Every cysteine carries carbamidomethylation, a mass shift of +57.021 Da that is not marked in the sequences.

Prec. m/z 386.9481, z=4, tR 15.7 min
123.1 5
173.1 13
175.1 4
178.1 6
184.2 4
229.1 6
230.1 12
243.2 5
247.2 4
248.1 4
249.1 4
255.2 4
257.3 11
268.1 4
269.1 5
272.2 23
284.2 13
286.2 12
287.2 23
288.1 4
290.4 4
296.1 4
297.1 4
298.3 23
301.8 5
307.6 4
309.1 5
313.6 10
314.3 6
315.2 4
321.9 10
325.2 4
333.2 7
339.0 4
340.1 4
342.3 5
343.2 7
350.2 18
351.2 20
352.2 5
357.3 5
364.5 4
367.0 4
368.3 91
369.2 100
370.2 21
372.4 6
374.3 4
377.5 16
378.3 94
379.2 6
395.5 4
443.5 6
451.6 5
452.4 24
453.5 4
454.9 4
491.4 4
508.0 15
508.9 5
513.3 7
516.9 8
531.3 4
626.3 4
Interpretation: QTLDALNYLHDNK, probability 90%
Modified residues: none | Elemental formula: C67H105N19O23 | Error: +0.1 ppm | Bonds covered: 6 of 12 | Protein match: non-specific serine/threonine protein kinase (SLK, A0A0D9QZ33)
Identified fragments: y4 513.3, y4(2+) 257.3, y5 626.3, y7(2+) 452.4, b2 230.1, b3 343.2, b6(2+) 321.9, b7(2+) 378.3, b9(2+) 516.9, b9-18(2+) 508.0

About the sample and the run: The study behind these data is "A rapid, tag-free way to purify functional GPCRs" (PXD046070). Sample: Chlorocebus aethiops. A tag-free affinity method uses the G-protein alpha C-terminal peptide coupled to a resin to purify active GPCRs such as rhodopsin and the beta2 adrenergic receptor. Purified beta2AR-1D4 fractions were run on a gel, and two gel bands (the receptor band and a 75 kDa band) were excised and identified by mass spectrometry. Recorded for this sample: material: affinity-purified beta2 adrenergic receptor fractions, gel band; treatment: Galpha C-terminal peptide affinity purification; fraction: upper gel band (75 kDa, fractions 6-8). Digestion enzyme: trypsin. Instrument used: Orbitrap Fusion. Fragmentation used: CID. Fragment m/z values are accurate only to about 0.5.